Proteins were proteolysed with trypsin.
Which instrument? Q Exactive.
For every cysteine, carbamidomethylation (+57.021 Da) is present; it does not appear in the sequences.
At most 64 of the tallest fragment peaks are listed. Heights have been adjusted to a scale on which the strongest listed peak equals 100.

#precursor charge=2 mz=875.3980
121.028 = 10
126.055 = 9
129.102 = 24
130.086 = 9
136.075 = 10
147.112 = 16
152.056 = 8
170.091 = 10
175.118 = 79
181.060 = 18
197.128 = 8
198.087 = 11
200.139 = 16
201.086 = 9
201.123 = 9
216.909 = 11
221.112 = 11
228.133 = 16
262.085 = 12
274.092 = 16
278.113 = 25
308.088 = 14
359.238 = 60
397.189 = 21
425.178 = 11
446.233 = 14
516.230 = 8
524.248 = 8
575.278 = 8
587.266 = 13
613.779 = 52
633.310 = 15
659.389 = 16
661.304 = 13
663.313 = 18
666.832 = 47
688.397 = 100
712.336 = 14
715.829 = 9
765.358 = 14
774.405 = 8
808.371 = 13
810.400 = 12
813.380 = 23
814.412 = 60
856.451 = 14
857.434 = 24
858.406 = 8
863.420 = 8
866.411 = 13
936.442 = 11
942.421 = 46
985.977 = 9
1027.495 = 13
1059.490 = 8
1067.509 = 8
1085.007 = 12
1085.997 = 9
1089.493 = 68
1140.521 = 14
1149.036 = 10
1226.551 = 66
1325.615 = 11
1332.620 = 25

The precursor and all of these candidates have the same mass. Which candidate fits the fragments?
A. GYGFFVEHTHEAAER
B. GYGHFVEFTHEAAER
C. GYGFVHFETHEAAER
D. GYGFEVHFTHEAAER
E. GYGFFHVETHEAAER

Answer C: GYGFVHFETHEAAER. b and y ions that find a matching peak: 10 for A, 9 for B, 17 for C, 10 for D and 12 for E.

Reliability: good, 90%
Explained peaks:
ion	m/z
y1	175.118
y4	446.233
y5	575.278
y6	712.336
y7	813.380
y8	942.421
y9	1089.493
y10	1226.551
y10++	613.779
y11	1325.615
y11++	663.313
y13++	765.358
b3	278.113
b4	425.178
b5	524.248
b6	661.304
b7	808.371
a4	397.189
a6	633.310
Y immonium	136.075